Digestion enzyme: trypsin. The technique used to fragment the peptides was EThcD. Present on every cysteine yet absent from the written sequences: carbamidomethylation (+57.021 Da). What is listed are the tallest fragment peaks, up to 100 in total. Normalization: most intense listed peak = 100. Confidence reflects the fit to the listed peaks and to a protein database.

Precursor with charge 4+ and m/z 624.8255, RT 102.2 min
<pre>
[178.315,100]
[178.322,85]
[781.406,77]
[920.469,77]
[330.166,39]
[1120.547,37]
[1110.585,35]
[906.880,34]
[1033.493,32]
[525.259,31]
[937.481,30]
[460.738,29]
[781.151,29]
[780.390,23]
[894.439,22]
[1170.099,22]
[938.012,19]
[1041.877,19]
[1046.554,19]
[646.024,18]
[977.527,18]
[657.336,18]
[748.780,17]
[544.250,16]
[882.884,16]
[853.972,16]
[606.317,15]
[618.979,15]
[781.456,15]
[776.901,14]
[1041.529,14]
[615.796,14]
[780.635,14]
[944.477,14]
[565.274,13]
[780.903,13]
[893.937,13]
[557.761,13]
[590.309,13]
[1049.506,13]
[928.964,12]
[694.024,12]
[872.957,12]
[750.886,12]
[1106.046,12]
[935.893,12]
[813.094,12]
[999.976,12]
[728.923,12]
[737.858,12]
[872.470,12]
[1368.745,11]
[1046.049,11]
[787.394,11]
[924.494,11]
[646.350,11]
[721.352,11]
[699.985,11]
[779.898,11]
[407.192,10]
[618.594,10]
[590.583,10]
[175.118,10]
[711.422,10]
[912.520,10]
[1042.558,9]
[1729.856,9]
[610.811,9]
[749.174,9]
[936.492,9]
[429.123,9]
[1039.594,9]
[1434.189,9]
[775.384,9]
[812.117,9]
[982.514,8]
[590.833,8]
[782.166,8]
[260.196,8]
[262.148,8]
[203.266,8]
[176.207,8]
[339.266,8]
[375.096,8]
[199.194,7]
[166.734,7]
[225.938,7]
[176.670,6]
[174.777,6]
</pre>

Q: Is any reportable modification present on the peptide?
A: No, none to report.

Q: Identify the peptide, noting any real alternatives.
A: PYEHILVAVDLTEECDPVIKR (confidence 99%)

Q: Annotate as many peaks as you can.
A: 175.118 y1, 330.166 internal-DLT, 407.192 c3, 525.259 y13³⁺, 544.250 c4, 565.274 z9²⁺, 615.796 z10²⁺, 657.336 c5, 711.422 z6, 737.858 y12²⁺, 780.390 c20³⁺, 787.394 y13²⁺, 893.937 c15²⁺, 894.439 c15²⁺ M+1, 920.469 y16-NH3²⁺, 977.527 z17²⁺, 999.976 c17²⁺, 1039.594 c9, 1046.049 z18²⁺, 1046.554 z18²⁺ M+1, 1049.506 c18²⁺, 1106.046 c19²⁺, 1110.585 z19²⁺, 1170.099 c20²⁺, 1368.745 c12

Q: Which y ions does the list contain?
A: y1, y12 and y13.

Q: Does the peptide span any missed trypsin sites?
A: 1 (after K20).